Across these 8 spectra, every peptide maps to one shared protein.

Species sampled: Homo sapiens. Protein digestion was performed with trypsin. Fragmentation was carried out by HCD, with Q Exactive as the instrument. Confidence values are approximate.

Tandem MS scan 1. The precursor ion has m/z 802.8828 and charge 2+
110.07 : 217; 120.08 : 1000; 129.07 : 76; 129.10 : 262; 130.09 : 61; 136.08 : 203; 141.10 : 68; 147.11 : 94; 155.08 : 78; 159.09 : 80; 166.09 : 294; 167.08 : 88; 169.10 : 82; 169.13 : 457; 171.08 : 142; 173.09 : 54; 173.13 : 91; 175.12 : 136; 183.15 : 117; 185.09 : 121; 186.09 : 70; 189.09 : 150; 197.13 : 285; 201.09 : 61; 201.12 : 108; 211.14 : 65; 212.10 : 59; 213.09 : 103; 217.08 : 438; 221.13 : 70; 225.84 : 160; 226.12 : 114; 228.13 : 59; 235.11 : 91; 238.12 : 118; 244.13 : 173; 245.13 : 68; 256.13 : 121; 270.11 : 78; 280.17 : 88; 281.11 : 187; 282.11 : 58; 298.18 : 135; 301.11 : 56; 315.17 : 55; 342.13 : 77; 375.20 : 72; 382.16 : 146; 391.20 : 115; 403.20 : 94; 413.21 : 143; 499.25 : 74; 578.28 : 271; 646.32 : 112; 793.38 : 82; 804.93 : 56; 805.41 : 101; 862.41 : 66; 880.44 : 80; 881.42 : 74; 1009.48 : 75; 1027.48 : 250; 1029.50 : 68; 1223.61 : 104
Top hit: KDPSAFFSFPVTDF 99%
Peak identities:
120.08,imm(F)
166.09,y(1)
226.12,b(2)-H2O
238.12,PSA-H2O internal
244.13,b(2)
256.13,PSA internal
280.17,PVT-H2O internal
281.11,y(2)
298.18,PVT internal
382.16,y(3)
403.20,PSAF internal
499.25,b(5)
578.28,y(5)
646.32,b(6)
793.38,b(7)
862.41,b(8)-H2O
1009.48,b(9)-H2O
1027.48,b(9)
1223.61,b(11)

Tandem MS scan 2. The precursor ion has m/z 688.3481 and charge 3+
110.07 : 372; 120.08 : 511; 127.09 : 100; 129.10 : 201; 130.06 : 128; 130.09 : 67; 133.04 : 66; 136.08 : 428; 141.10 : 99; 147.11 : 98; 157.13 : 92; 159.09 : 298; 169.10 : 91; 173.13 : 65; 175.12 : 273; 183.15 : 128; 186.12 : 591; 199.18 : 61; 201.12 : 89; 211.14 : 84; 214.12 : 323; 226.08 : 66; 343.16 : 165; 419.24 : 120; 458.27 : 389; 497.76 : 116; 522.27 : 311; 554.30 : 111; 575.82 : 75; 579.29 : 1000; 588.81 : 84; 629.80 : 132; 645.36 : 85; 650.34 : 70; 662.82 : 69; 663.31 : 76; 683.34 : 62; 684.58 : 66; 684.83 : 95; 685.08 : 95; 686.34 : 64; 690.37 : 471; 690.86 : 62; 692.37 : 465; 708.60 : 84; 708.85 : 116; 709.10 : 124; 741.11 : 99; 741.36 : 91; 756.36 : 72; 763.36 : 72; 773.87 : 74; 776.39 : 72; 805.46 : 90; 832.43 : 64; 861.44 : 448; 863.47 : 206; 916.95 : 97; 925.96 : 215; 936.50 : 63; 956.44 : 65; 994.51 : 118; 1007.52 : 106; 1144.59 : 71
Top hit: LSTRPPPNMIC[+47.9847]LLGPSYR 90%
Peak identities:
136.08,imm(Y)
173.13,a(2)
175.12,y(1)
201.12,b(2)
458.27,b(4)
497.76,b(9)++
522.27,y(4)
554.30,b(10)++
579.29,y(5)
629.80,b(11)++
686.34,b(12)++
692.37,y(6)
863.47,b(8)
956.44,y(8)
994.51,b(9)

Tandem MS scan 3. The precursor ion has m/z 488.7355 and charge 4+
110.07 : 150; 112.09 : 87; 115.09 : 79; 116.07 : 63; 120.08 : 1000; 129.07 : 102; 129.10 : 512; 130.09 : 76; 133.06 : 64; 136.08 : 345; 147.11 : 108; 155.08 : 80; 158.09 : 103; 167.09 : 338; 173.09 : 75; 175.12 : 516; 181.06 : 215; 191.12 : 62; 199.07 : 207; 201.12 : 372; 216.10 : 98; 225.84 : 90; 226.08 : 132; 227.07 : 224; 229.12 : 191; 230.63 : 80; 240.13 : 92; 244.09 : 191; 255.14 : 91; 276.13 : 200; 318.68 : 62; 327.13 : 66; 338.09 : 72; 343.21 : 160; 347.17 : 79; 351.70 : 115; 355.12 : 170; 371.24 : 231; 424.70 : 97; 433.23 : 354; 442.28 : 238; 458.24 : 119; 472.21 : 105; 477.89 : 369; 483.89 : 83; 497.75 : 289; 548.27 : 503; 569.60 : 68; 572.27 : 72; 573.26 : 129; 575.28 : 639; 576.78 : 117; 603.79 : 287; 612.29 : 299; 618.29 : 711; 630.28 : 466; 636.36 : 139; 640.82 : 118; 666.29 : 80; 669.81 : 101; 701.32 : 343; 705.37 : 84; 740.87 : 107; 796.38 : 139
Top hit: VENEAEKDLQC[+57.0215]H[+57.0215]APVR 90%
Peak identities:
110.07,imm(H)
112.09,imm(R-NH3)
158.09,y(1)-NH3
175.12,y(1)
201.12,a(2)
229.12,b(2)
318.68,y(5)++
371.24,y(3)
442.28,y(4)
575.28,y(14)+++
576.78,y(9)++
618.29,y(15)+++
636.36,y(5)
640.82,y(10)++
740.87,y(12)++
796.38,y(6)

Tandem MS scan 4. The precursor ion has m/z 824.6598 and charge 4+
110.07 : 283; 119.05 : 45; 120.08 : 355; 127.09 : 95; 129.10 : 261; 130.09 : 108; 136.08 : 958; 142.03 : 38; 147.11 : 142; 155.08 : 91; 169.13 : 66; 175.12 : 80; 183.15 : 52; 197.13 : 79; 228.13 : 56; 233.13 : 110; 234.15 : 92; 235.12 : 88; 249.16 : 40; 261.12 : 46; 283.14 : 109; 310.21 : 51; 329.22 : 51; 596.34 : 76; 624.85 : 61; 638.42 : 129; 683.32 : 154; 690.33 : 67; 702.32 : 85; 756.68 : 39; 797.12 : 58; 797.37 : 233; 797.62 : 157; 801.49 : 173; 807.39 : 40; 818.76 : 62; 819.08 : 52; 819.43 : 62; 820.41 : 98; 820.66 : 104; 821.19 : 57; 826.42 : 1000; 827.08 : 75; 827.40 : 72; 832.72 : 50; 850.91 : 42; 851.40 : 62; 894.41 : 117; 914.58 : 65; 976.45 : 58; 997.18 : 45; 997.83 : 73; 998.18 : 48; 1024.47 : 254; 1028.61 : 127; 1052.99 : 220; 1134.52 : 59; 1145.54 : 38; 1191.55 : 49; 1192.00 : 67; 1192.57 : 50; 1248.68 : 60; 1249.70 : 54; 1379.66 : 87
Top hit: KVTPVLYLNYGPYSSYAPHYDSTFANISK 99%
Peak identities:
110.07,imm(H)
120.08,imm(F)
127.09,GP-CO internal
129.10,y(1)-H2O
130.09,y(1)-NH3
136.08,imm(Y)
147.11,y(1)
155.08,GP internal
169.13,PV-CO internal
197.13,PV internal
228.13,LN internal
233.13,PY-CO internal
234.15,y(2)
235.12,PH internal
261.12,PY internal
310.21,PVL internal
329.22,b(3)
596.34,b(10)++
624.85,b(11)++
638.42,b(6)
683.32,y(18)+++
690.33,y(12)++
702.32,y(19)+++
756.68,y(20)+++
801.49,b(7)
807.39,y(14)++
820.41,precursor-NH3++++
820.66,precursor-NH3++++ isotope
894.41,y(16)++
1024.47,y(18)++
1028.61,b(9)
1052.99,y(19)++
1134.52,y(20)++
1145.54,y(10)
1379.66,y(12)

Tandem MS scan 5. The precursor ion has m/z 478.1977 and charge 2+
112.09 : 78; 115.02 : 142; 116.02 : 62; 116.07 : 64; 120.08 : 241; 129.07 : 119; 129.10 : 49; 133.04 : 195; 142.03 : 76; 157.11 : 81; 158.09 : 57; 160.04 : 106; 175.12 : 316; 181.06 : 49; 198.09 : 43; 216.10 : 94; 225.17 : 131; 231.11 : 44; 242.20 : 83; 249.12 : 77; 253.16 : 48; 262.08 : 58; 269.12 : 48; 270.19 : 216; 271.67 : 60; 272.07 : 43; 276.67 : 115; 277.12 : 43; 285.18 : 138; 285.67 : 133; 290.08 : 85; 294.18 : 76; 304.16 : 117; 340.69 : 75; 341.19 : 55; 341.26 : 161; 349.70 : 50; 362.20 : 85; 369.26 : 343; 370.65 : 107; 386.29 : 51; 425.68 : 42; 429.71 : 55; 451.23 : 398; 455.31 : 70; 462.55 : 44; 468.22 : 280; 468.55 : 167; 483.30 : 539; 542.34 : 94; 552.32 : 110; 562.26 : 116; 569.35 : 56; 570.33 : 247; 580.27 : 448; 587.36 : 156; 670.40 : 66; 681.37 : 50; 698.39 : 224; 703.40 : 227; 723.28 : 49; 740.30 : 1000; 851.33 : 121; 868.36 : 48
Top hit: SQC[+57.0215]EFER 99%
Peak identities:
112.09,imm(R-NH3)
120.08,imm(F)
133.04,imm(C(cam))
157.11,y(1)-H2O
158.09,y(1)-NH3
175.12,y(1)
198.09,b(2)-H2O
216.10,b(2)
304.16,y(2)
370.65,y(5)++
425.68,y(6)-H2O++
451.23,y(3)
562.26,y(4)-H2O
580.27,y(4)
723.28,y(5)-NH3
740.30,y(5)
851.33,y(6)-NH3
868.36,y(6)

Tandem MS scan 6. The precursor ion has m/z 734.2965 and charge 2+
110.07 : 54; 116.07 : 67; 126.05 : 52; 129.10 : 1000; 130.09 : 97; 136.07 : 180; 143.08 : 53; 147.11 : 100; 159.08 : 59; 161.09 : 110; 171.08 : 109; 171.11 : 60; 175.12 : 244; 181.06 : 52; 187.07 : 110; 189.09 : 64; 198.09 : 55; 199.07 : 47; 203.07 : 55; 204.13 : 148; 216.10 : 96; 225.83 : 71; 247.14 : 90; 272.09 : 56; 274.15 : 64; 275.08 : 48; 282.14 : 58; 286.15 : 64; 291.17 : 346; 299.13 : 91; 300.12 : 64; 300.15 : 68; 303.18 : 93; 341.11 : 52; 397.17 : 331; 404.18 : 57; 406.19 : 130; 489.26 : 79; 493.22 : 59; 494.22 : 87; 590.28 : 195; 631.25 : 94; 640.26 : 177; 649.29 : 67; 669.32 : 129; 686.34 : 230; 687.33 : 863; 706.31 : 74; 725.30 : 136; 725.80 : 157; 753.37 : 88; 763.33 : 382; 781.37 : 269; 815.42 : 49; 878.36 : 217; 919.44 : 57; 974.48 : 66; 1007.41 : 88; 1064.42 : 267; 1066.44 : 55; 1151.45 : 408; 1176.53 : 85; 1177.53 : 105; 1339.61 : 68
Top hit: TSQSGEDGGC[+57.0215]WQR 99%
Peak identities:
161.09,a(2)
171.08,b(2)-H2O
175.12,y(1)
189.09,b(2)
275.08,GGC[+57.0215] internal
286.15,y(2)-NH3
299.13,b(3)-H2O
300.12,b(3)-NH3
303.18,y(2)
404.18,b(4)
489.26,y(3)
631.25,y(11)-H2O++
640.26,y(11)++
649.29,y(4)
706.31,y(5)
763.33,y(6)
878.36,y(7)
1007.41,y(8)
1064.42,y(9)
1151.45,y(10)

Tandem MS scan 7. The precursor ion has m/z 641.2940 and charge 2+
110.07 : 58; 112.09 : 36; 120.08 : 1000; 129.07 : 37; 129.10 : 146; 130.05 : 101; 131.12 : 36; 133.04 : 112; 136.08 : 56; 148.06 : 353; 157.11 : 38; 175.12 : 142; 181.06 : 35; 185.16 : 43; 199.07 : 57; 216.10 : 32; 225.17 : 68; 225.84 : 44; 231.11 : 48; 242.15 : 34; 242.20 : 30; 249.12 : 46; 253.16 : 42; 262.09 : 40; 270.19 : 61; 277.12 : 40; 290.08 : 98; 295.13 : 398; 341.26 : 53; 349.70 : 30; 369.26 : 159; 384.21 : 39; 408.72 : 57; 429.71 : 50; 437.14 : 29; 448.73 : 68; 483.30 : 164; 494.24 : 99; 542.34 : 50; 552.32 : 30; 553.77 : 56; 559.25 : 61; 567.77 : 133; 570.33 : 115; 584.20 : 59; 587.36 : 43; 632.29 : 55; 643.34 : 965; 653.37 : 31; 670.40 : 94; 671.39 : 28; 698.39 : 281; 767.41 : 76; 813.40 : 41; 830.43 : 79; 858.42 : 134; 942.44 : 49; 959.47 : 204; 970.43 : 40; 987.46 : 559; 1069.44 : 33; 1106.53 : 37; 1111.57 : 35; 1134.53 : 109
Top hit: RLVNSQC[+57.0215]EFE 99%
Peak identities:
112.09,imm(R-NH3)
120.08,imm(F)
130.05,y(1)-H2O
133.04,imm(C(cam))
148.06,y(1)
216.10,SQ internal
242.20,a(2)
253.16,b(2)-NH3
262.09,C[+57.0215]E-CO internal
270.19,b(2)
277.12,y(2)-H2O
290.08,C[+57.0215]E internal
295.13,y(2)
341.26,a(3)
349.70,b(6)++
369.26,b(3)
429.71,b(7)++
437.14,C[+57.0215]EF internal
483.30,b(4)
494.24,b(8)++
542.34,a(5)
552.32,b(5)-H2O
559.25,b(9)-NH3++
567.77,b(9)++
570.33,b(5)
584.20,y(4)
632.29,precursor-H2O++
670.40,a(6)
698.39,b(6)
830.43,a(7)
858.42,b(7)
959.47,a(8)
970.43,b(8)-NH3
987.46,b(8)
1106.53,a(9)
1134.53,b(9)

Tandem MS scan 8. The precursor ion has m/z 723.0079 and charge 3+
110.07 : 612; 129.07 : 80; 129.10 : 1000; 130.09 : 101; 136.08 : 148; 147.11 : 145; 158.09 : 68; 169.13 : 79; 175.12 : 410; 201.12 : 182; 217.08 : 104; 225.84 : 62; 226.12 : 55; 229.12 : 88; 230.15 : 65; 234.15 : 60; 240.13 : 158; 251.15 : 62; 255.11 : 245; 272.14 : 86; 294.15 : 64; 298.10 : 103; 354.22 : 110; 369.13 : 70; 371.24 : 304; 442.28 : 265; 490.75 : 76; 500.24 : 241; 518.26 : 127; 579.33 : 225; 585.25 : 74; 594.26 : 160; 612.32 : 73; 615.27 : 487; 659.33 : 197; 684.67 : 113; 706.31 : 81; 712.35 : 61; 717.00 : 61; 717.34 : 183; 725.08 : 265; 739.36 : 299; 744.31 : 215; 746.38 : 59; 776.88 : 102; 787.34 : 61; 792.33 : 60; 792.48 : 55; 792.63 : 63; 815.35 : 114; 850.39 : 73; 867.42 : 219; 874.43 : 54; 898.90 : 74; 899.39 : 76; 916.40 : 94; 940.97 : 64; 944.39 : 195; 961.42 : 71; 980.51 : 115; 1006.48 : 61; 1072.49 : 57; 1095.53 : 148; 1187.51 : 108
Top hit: DRVEN[+0.9840]EAEKDLQC[+57.0215]HAPVR 99%
Peak identities:
110.07,imm(H)
158.09,y(1)-NH3
175.12,y(1)
201.12,VE-CO internal
229.12,VE internal
255.11,b(2)-NH3
272.14,b(2)
298.10,C[+57.0215]H internal
369.13,C[+57.0215]HA internal
371.24,y(3)
442.28,y(4)
490.75,y(8)++
500.24,b(4)
579.33,y(5)
585.25,b(10)-H2O++
594.26,b(10)++
612.32,y(10)++
615.27,b(5)
684.67,y(17)+++
706.31,b(12)-NH3++
717.00,precursor-H2O+++
717.34,precursor-NH3+++
739.36,y(6)
744.31,b(6)
776.88,y(13)++
815.35,b(7)
850.39,y(7)-NH3
867.42,y(7)
898.90,b(15)++
916.40,a(8)
944.39,b(8)
980.51,y(8)
1072.49,b(9)
1095.53,y(9)
1187.51,b(10)

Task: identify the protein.
Bromodomain-containing protein 7 (BRD7, Q9NPI1).

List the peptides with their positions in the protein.
DRVENEAEKDLQCHAPVR (95-112), VENEAEKDLQCHAPVR (97-112), KDPSAFFSFPVTDF (150-163), TSQSGEDGGCWQR (262-274), RLVNSQCEFE (332-341), SQCEFER (336-342), KVTPVLYLNYGPYSSYAPHYDSTFANISK (395-423), LSTRPPPNMICLLGPSYR (564-581).

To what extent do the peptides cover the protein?
16% of the sequence (103 out of 651 residues).